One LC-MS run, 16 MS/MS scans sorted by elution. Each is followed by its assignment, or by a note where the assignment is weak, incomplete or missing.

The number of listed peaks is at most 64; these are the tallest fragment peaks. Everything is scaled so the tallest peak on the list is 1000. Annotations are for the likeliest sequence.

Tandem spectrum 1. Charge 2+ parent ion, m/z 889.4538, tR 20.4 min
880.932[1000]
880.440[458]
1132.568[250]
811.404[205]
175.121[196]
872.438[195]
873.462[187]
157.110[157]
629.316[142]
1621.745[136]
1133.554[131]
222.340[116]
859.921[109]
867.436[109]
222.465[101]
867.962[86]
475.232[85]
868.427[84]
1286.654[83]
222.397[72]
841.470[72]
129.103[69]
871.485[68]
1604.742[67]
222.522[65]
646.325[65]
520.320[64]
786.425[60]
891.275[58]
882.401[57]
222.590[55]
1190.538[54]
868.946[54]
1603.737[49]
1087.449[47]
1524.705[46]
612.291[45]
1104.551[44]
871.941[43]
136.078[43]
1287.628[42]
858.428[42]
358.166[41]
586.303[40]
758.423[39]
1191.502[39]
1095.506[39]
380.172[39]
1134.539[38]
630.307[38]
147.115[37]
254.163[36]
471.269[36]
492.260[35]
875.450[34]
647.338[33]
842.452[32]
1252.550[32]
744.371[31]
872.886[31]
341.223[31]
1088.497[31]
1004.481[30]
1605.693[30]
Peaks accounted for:
- immonium Y, 136.078
- y1, 175.121
- b2, 254.163
- y4-NH3, 475.232
- y4, 492.260
- y11++, 612.291
- y6-NH3, 629.316
- y6, 646.325
- y15++, 811.404
- y8, 875.450
- p-H2O++, 880.440
- p-NH3++, 880.932
- b9, 1004.481
- y10, 1095.506
- a10, 1104.551
- b10, 1132.568
- y14, 1524.705
- b15, 1603.737
- y15-NH3, 1604.742
- y15, 1621.745
Match: RPPFGQGYTQPGPGYR (99%)
Theoretical neutral mass: 1776.8696 Da

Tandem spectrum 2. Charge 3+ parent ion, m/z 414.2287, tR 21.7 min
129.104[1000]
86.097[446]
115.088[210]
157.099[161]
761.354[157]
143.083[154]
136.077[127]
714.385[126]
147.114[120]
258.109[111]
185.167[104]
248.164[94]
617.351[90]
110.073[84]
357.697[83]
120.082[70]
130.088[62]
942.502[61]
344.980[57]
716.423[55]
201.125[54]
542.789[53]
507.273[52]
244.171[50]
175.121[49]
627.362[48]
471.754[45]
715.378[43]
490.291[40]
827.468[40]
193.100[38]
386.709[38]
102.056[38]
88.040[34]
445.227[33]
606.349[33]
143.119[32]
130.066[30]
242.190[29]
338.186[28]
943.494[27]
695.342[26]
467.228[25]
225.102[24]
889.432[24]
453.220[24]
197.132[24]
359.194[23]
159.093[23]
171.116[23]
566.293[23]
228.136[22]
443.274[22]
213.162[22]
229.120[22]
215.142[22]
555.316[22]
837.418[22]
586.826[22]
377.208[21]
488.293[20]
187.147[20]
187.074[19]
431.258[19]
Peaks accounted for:
- immonium L/I, 86.097
- immonium D, 88.040
- immonium E, 102.056
- immonium H, 110.073
- internal AA-CO, 115.088
- a2, 129.104
- y1-NH3, 130.088
- internal AA, 143.083
- internal VA-CO, 143.119
- y1, 147.114
- b2, 157.099
- internal VA, 171.116
- internal AD, 187.074
- internal LS, 201.125
- internal SH, 225.102
- b3, 228.136
- internal DL, 229.120
- y2, 248.164
- internal AAD, 258.109
- internal LSH, 338.186
- y6++, 357.697
- y3-H2O, 359.194
- y3, 377.208
- internal SHIE, 467.228
- y8++, 471.754
- y4, 490.291
- y9++, 507.273
- y10++, 542.789
- y5, 627.362
- y6, 714.385
- y7, 827.468
- y8, 942.502
Match: GVAADLSHIETK (99%)
Theoretical neutral mass: 1239.6459 Da

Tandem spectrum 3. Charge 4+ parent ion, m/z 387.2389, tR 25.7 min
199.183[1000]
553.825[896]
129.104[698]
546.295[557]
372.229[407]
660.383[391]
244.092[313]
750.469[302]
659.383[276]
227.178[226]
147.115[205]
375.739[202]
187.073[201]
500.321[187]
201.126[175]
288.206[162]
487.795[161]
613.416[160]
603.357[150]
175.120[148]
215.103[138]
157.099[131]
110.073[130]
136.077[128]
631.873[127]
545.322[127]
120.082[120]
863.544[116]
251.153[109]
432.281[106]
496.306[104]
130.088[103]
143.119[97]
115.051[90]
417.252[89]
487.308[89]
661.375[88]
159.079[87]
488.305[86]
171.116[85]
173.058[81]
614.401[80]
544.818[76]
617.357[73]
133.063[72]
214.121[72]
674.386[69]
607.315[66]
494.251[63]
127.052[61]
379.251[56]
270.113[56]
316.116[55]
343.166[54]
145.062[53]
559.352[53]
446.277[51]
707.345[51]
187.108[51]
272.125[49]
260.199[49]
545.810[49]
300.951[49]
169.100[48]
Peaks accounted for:
- immonium H, 110.073
- internal GG, 115.051
- y1-H2O, 129.104
- y1-NH3, 130.088
- internal LG-CO, 143.119
- y1, 147.115
- internal GV, 157.099
- internal LG, 171.116
- internal VD-CO, 187.108
- a2, 199.183
- y2-NH3, 201.126
- internal GGV, 214.121
- internal VD, 215.103
- b2, 227.178
- internal IH, 251.153
- internal GVD, 272.125
- internal VDQ, 343.166
- y4, 372.229
- y7++, 375.739
- internal HIK, 379.251
- y8++, 432.281
- y9-NH3++, 487.795
- y9++, 496.306
- y5, 500.321
- y10-H2O++, 544.818
- y10-NH3++, 545.322
- y10++, 553.825
- y11++, 603.357
- y6, 613.416
- y12++, 631.873
- y13++, 660.383
- y7, 750.469
- y8, 863.544
Match: ILGGVDQIHIKPGAK (99%)
Theoretical neutral mass: 1544.9039 Da

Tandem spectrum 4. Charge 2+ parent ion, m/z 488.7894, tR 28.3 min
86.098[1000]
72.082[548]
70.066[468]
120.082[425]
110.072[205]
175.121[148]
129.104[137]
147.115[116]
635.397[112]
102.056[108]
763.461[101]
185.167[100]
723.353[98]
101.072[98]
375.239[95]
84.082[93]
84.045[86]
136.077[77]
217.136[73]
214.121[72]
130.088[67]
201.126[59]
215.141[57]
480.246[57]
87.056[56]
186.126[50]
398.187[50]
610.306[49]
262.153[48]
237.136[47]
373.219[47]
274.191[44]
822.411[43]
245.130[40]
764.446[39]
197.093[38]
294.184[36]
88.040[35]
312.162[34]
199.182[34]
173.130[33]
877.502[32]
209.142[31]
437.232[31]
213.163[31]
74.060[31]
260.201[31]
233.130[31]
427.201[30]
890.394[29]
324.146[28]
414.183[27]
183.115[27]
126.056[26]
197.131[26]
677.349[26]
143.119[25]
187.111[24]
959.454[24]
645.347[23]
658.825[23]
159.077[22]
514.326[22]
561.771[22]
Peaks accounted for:
- immonium V, 72.082
- immonium Q-NH3, 84.045
- immonium L/I, 86.098
- immonium N, 87.056
- immonium Q, 101.072
- immonium F, 120.082
- internal IS-CO, 173.130
- y1, 175.121
- internal IS-H2O, 183.115
- a2, 186.126
- b2-NH3, 197.093
- internal IS, 201.126
- b2, 214.121
- y2-NH3, 245.130
- y2, 262.153
- y6-H2O++, 373.219
- y3, 375.239
- y5, 635.397
- y6, 763.461
- y7, 877.502
Match: VNQFIISR (98%)
Theoretical neutral mass: 975.5502 Da

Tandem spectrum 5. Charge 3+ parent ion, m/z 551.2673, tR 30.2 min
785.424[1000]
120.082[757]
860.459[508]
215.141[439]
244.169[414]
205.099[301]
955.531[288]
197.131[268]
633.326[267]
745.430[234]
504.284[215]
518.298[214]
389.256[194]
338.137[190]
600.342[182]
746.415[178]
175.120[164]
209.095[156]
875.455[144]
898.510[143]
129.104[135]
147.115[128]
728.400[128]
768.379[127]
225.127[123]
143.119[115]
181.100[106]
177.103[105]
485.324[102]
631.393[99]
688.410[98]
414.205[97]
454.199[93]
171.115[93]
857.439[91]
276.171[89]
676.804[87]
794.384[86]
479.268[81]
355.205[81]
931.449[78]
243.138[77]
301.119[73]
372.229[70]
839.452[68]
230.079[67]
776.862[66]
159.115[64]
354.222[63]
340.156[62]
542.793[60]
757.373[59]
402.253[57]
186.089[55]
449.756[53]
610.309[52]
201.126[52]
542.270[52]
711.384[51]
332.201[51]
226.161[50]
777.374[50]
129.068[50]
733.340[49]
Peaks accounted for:
- immonium F, 120.082
- a2, 159.115
- y1, 175.120
- y3, 402.253
- y10++, 676.804
- y11++, 733.340
- y12++, 776.862
- y6-NH3, 777.374
- y6, 794.384
- y7, 931.449
Match: VSLC[+57.0215]NFHNYDNLR (90%)
Theoretical neutral mass: 1650.7573 Da

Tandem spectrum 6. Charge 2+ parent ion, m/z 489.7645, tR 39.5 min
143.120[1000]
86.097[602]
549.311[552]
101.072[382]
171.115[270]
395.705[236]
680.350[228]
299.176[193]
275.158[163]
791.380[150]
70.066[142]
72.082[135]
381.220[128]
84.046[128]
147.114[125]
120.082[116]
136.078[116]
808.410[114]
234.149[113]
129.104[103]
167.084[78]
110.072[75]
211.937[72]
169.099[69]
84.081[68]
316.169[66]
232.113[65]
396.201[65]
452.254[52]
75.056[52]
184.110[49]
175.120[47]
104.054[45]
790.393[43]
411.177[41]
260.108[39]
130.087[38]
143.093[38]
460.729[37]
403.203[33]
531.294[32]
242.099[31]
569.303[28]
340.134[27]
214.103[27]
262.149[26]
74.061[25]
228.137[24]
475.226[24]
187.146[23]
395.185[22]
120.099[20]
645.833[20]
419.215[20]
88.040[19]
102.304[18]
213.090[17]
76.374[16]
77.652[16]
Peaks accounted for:
- immonium P, 70.066
- immonium Q-NH3, 84.046
- immonium K-NH3, 84.081
- immonium L/I, 86.097
- immonium Q, 101.072
- immonium M, 104.054
- immonium F, 120.082
- y1-H2O, 129.104
- y1-NH3, 130.087
- a2, 143.120
- y1, 147.114
- internal PA, 169.099
- b2, 171.115
- internal QM-CO, 232.113
- y2, 234.149
- internal QM, 260.108
- y5++, 275.158
- b3, 299.176
- internal PAF, 316.169
- y3, 381.220
- y7-H2O++, 395.705
- y7-NH3++, 396.201
- internal PAFS, 403.203
- y4, 452.254
- y5-H2O, 531.294
- y5, 549.311
- y6, 680.350
- y7-H2O, 790.393
- y7-NH3, 791.380
- y7, 808.410
Match: GIQMPAFSK (99%)
Theoretical neutral mass: 977.5004 Da

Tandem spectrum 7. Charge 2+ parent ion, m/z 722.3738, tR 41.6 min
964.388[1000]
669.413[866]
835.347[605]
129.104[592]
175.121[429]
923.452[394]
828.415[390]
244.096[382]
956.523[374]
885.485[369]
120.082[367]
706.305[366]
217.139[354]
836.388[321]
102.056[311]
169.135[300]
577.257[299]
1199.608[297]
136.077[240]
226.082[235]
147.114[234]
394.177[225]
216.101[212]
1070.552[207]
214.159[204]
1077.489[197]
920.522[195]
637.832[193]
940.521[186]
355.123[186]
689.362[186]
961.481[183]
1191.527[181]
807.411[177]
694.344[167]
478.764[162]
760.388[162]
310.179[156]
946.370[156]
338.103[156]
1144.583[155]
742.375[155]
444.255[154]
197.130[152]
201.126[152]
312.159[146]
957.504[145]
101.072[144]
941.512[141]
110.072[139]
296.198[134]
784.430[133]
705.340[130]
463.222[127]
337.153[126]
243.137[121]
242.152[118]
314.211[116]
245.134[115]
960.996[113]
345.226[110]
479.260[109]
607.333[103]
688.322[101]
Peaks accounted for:
- immonium Q, 101.072
- y1, 175.121
- a2, 217.139
- b2, 245.134
- y3, 345.226
- y9++, 478.764
- y6, 669.413
- y7, 784.430
- y8, 885.485
- y9, 956.523
- y11, 1199.608
Match: LMDQATDPNILGR (99%)
Theoretical neutral mass: 1442.7188 Da

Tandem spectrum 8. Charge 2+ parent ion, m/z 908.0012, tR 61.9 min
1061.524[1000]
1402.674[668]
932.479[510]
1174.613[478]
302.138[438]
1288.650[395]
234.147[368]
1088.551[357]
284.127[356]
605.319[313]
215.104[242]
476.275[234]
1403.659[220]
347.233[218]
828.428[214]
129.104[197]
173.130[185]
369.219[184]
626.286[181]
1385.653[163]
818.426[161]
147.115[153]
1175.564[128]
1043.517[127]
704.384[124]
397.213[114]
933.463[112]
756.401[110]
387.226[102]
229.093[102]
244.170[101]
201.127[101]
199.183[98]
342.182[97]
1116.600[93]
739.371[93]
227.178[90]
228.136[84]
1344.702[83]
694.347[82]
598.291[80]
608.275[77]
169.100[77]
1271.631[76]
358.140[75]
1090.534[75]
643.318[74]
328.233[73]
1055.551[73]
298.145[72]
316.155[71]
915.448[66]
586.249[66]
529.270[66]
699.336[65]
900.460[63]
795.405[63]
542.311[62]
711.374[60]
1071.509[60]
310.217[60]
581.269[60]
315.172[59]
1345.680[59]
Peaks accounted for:
- y1-H2O, 129.104
- y1, 147.115
- a2, 199.183
- b2, 227.178
- y2, 244.170
- b3-H2O, 310.217
- b3, 328.233
- b13-NH3++, 704.384
- y9-NH3, 1071.509
- y9, 1088.551
Match: IITVDGKPPTWSEFPK (60%)

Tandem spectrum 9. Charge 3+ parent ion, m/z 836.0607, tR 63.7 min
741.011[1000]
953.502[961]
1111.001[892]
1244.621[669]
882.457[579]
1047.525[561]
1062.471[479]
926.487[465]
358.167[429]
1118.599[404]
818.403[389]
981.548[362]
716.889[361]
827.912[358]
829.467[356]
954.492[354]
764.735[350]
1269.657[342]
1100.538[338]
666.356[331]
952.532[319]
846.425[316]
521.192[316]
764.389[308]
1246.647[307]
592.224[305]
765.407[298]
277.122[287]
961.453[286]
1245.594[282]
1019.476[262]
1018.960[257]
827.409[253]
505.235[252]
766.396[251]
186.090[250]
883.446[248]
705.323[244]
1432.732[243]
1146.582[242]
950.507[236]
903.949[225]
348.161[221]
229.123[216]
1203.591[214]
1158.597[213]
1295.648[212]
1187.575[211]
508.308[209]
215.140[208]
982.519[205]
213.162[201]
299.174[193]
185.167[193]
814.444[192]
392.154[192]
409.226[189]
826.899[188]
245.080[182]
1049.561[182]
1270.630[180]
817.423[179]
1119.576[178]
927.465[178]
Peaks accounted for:
- y3, 409.226
- y19+++, 741.011
- y13++, 766.396
- y14++, 846.425
- y7, 882.457
- y15++, 903.949
- y16++, 961.453
- y17++, 1018.960
- y18++, 1062.471
- y19++, 1111.001
- y9, 1118.599
- y10, 1246.647
- y12, 1432.732
Match: GVEPSDDDC[+57.0215]VSVQHVC[+57.0215]TIVSFR (99%)
Theoretical neutral mass: 2505.1264 Da

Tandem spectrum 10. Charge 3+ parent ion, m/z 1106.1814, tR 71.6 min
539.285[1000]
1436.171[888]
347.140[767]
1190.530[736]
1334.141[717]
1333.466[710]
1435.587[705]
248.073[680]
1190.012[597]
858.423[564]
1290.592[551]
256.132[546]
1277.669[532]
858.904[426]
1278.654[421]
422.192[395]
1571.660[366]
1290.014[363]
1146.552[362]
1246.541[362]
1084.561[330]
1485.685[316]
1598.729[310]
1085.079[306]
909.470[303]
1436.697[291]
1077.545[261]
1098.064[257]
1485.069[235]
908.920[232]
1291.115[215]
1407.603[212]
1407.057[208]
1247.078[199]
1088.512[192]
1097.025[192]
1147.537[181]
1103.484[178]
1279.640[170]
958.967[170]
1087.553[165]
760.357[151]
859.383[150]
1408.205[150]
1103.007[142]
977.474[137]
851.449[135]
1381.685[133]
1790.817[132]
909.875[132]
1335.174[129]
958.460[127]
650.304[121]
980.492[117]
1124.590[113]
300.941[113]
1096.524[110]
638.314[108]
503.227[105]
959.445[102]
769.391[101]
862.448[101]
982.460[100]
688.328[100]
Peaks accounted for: no ion series assigned
Match: unknown

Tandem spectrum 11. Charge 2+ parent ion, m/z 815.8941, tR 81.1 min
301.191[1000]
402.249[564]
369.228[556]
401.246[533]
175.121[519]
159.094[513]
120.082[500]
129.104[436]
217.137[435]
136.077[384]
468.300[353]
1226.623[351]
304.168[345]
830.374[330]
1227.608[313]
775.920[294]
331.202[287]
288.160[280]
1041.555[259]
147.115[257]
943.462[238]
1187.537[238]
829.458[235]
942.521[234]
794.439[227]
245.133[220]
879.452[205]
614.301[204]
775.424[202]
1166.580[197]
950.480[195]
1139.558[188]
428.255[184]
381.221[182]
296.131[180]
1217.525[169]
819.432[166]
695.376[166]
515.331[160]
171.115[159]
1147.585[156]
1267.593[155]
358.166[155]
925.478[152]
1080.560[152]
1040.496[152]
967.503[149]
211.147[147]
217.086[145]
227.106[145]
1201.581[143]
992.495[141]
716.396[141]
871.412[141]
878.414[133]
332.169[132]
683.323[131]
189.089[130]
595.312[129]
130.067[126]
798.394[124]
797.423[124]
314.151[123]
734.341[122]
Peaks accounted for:
- immonium F, 120.082
- immonium Y, 136.077
- immonium W, 159.094
- y1, 175.121
- a2, 189.089
- b2, 217.086
- y3, 402.249
- y5, 716.396
- y6, 879.452
- y7, 950.480
- y9, 1166.580
- y10, 1267.593
Match: ESFTSEAYQWLNR (98%)
Theoretical neutral mass: 1629.7423 Da

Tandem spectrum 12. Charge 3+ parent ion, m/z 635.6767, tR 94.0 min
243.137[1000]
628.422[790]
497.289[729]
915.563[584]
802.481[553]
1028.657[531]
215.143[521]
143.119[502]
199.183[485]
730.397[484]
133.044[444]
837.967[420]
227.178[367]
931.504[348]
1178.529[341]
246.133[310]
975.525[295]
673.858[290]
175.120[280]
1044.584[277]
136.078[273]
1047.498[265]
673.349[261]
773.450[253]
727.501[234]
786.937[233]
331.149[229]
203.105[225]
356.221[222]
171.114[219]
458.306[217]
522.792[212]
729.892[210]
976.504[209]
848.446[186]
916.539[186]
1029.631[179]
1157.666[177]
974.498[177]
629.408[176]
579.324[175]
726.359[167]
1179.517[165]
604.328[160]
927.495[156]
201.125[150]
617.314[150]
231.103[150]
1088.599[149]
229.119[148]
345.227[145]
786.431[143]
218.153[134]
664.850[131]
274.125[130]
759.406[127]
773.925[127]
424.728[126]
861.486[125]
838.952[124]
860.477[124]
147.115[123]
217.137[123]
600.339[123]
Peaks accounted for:
- immonium Y, 136.078
- y1, 175.120
- a2, 203.105
- b2, 231.103
- b5-H2O++, 331.149
- y3, 345.227
- y4, 458.306
- y6, 628.422
- y7, 727.501
- y14++, 773.450
- y15++, 837.967
- y9, 915.563
- b9, 1047.498
- b10, 1178.529
Match: TEEYRVPDGMVGLIIGR (90%)
Theoretical neutral mass: 1903.9826 Da

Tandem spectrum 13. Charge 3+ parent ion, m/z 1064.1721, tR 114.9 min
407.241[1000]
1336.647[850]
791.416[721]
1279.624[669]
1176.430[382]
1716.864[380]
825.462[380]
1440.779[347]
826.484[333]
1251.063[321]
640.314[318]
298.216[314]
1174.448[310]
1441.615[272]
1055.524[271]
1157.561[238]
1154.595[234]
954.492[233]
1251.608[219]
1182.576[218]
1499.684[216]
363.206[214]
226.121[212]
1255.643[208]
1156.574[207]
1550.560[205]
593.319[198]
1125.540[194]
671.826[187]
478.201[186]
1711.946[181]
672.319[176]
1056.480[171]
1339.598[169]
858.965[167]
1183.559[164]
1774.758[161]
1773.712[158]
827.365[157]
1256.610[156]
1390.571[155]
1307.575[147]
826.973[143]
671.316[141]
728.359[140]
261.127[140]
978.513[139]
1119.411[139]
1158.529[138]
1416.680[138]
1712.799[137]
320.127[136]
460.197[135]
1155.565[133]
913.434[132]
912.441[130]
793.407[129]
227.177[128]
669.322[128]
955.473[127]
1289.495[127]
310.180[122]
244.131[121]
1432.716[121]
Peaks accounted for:
- b3-H2O, 226.121
- b3, 244.131
- y2, 310.180
- internal GFD, 320.127
- y3, 407.241
- y4, 593.319
- y11++, 640.314
- y6, 791.416
- y7, 954.492
- y9, 1125.540
- y10, 1182.576
- y11, 1279.624
- y12, 1336.647
- b14, 1416.680
- y13, 1499.684
Match: VSGFDALSNGAHFIC[+57.0215]NYGPGGNYPTWPYK isolated at M+1 (50%) / VSGFDALSNGAHFIC[+57.0215]N[+0.9840]YGPGGNYPTWPYK (30%) / VSGFDALSN[+0.9840]GAHFIC[+57.0215]NYGPGGNYPTWPYK (10%)

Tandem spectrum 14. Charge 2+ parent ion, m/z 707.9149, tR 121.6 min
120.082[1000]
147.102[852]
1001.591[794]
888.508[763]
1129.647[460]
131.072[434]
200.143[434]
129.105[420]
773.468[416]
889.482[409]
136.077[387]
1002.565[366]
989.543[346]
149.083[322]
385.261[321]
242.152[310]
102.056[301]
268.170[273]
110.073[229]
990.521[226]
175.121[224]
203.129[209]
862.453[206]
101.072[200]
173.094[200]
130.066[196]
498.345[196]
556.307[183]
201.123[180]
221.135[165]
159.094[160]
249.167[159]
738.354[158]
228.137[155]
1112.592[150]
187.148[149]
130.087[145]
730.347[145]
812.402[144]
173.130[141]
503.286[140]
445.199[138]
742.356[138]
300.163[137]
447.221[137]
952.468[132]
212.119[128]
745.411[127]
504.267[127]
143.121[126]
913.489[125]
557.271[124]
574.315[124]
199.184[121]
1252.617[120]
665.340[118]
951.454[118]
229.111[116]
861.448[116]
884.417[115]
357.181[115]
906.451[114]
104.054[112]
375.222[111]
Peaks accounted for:
- immonium Q, 101.072
- immonium F, 120.082
- b2, 173.094
- y1, 175.121
- b3-H2O, 268.170
- internal QLD, 357.181
- y3, 385.261
- y4, 498.345
- y7, 888.508
- y8, 1001.591
- y9, 1129.647
Match: ATIQLDFQLPIR (99%)
Theoretical neutral mass: 1413.7980 Da

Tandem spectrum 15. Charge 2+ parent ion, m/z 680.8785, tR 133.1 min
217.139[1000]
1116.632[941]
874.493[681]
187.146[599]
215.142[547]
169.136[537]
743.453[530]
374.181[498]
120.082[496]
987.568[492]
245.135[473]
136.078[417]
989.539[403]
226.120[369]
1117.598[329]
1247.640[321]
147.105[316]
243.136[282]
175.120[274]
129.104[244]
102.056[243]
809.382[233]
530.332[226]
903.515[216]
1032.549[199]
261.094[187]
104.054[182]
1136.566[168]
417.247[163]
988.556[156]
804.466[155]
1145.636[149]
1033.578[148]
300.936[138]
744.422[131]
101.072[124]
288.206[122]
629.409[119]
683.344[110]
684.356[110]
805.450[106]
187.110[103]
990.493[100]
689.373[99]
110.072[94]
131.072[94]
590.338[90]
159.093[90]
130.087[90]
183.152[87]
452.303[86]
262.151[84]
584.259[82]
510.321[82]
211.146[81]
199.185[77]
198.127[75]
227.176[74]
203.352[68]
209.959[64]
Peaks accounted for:
- immonium E, 102.056
- immonium M, 104.054
- y1, 175.120
- a2, 217.139
- b2, 245.135
- y2, 288.206
- b3, 374.181
- y3, 417.247
- y4, 530.332
- y5, 629.409
- y6, 743.453
- y7, 874.493
- y8, 987.568
- y9, 1116.632
- y10, 1247.640
Match: IMELMNVLELR (99%)
Theoretical neutral mass: 1359.7254 Da

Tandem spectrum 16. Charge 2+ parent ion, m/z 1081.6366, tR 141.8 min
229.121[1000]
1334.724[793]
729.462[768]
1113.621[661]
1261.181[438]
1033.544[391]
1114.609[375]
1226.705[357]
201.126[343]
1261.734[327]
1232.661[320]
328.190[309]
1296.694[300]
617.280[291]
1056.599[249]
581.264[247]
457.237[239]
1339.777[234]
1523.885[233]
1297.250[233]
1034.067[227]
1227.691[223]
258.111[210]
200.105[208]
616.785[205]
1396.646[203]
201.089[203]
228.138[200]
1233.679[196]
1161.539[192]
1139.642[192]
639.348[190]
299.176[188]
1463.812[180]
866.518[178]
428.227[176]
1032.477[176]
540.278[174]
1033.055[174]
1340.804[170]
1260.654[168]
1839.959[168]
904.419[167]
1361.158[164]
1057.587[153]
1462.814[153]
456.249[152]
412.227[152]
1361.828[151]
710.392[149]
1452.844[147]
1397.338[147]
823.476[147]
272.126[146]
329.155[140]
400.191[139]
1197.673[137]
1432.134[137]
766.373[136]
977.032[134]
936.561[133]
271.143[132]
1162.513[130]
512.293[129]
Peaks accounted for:
- a3, 228.138
- b5, 412.227
- b7, 540.278
- b8, 639.348
- b9, 710.392
- b10, 823.476
- b11, 936.561
- y9, 1056.599
- y10, 1113.621
- y11, 1226.705
- y12, 1339.777
- y13, 1452.844
- y14, 1523.885
Match: PTGGVGAVALLIGPNAPLIFER (90%)
Theoretical neutral mass: 2161.2259 Da

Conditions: The sample comes from Homo sapiens. Proteolysis: trypsin. Setup: Q Exactive, HCD.